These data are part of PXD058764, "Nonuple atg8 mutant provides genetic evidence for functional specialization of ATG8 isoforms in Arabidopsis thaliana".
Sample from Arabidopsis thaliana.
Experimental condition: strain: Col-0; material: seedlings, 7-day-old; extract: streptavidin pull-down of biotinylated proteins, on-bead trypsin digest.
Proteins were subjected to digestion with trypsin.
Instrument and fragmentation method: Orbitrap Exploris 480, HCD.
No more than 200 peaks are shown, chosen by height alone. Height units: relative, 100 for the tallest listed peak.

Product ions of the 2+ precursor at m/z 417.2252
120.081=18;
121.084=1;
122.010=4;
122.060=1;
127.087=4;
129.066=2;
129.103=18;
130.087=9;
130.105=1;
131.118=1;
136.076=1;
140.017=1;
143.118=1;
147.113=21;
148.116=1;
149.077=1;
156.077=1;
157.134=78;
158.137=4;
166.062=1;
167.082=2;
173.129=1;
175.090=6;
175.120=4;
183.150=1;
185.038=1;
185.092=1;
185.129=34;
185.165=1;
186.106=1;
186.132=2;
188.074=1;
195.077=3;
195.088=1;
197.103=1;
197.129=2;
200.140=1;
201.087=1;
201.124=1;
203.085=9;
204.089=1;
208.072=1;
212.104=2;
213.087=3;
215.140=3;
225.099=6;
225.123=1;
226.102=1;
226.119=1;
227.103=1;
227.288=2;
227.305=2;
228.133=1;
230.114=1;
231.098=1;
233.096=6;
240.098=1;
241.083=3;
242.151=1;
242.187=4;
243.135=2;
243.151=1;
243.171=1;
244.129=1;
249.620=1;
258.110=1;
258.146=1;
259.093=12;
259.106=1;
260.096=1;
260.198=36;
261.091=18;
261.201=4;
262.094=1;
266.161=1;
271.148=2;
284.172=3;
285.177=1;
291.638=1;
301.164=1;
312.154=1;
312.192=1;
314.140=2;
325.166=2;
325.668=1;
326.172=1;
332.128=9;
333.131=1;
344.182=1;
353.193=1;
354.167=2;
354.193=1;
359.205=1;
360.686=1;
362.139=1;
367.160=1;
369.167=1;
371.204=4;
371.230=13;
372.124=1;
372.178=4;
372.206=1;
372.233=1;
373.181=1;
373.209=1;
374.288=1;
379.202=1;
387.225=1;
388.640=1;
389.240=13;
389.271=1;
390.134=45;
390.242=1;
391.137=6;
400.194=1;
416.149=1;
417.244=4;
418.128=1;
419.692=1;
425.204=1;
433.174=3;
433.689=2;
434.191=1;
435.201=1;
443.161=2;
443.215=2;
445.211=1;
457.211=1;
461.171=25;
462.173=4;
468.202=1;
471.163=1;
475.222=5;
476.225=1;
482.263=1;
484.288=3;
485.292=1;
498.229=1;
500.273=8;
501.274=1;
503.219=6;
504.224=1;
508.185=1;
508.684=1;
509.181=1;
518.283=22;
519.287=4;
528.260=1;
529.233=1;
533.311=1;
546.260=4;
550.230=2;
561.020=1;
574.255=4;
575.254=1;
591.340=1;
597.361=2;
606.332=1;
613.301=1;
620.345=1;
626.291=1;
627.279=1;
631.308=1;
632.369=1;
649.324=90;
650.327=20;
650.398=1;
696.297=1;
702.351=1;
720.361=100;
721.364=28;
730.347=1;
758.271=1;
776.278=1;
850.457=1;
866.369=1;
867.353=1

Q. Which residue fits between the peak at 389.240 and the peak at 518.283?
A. The match is glutamate (E): gap 129.043, residue mass 129.043.

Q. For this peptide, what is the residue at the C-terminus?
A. Lysine, i.e. K.

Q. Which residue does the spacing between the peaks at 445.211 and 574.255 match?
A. The gap amounts to 129.044; the matching residue is glutamate (E) at residue mass 129.043.

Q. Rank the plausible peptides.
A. LAMEEIK
Estimated probability: 0.98

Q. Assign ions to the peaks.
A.
m/z 720.361: y6
m/z 649.324: y5
m/z 157.134: a2
m/z 390.134: int(MEE)
m/z 260.198: y2
m/z 185.129: b2
m/z 721.364: y6 13C
m/z 461.171: int(AMEE)
m/z 518.283: y4
m/z 147.113: y1
m/z 650.327: y5 13C
m/z 129.103: y1-H2O
m/z 261.091: int(ME)
m/z 389.240: y3
m/z 371.230: y3-H2O
m/z 259.093: int(EE)
m/z 203.085: int(AM)
m/z 130.087: y1-NH3
m/z 332.128: int(AME)
m/z 500.273: y4-H2O
m/z 503.219: int(MEEI)
m/z 391.137: int(MEE) 13C
m/z 233.096: int(ME-CO)
m/z 175.090: int(AM-CO)
m/z 372.178: int(EEI)
m/z 462.173: int(AMEE) 13C
m/z 242.187: y2-H2O
m/z 546.260: a5
m/z 574.255: b5
m/z 158.137: a2 13C
m/z 261.201: y2 13C
m/z 519.287: y4 13C
m/z 241.083: int(EE-H2O)
m/z 215.140: int(EI-CO)
m/z 243.135: int(EI)
m/z 186.132: b2 13C
m/z 325.166: y5++
m/z 354.167: int(EEI-H2O)
m/z 262.094: int(ME) 13C
m/z 148.116: y1 13C
m/z 501.274: y4-H2O 13C
m/z 390.242: y3 13C
m/z 445.211: b4
m/z 702.351: y6-H2O
m/z 373.181: int(EEI) 13C
m/z 575.254: b5 13C
m/z 504.224: int(MEEI) 13C
m/z 333.131: int(AME) 13C
m/z 325.668: y5++ 13C
m/z 631.308: y5-H2O
m/z 372.124: int(MEE-H2O)
m/z 231.098: int(EE-CO)
m/z 326.172: y5++ 13C2
m/z 360.686: y6++
m/z 243.171: y2-NH3
m/z 225.123: int(EI-H2O)
m/z 130.105: y1-H2O 13C
m/z 260.096: int(EE) 13C
m/z 204.089: int(AM) 13C

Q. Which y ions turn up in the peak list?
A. y1, y2, y3, y4, y5 and y6.